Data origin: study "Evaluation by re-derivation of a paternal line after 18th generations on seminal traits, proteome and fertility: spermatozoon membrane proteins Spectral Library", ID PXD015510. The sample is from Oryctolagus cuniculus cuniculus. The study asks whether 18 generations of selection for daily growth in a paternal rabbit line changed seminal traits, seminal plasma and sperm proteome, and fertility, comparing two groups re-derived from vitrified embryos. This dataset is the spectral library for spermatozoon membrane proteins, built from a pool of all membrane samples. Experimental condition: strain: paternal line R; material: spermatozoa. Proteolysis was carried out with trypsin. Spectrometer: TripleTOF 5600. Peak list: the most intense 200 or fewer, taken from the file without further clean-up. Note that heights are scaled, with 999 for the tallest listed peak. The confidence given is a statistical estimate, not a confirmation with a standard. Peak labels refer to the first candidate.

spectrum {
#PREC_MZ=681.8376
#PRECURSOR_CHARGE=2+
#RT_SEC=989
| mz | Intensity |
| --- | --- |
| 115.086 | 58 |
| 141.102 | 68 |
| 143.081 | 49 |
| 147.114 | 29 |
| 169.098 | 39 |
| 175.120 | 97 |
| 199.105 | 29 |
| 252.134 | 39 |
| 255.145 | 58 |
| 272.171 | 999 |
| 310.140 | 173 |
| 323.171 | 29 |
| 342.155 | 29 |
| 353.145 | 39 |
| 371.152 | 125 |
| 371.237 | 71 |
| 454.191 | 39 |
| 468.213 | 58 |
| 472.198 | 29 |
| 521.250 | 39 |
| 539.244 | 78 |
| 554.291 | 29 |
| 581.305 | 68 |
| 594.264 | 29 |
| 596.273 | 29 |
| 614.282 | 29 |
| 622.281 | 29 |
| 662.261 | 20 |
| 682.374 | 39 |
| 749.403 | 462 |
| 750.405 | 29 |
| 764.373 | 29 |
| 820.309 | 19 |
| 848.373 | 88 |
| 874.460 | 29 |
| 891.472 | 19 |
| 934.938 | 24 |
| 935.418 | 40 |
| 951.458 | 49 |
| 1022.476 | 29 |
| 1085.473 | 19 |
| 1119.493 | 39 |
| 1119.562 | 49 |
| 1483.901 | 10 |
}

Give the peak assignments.
175.120: y1 | 272.171: y2 | 581.305: y5 | 749.403: y7 | 951.458: y9 | 1022.476: y10 | 1119.562: y11 | 143.081: b2 | 614.282: b7 | 255.145: y2-NH3 | 323.171: b4-H2O | 596.273: b7-H2O | 764.373: b9-H2O | 115.086: a2 | 141.102: int PA-CO | 169.098: int PA | 310.140: int PPD | 468.213: int PASDP | 750.405: y7 13C

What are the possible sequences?
AATPASDPAPPDPR, firm, 99%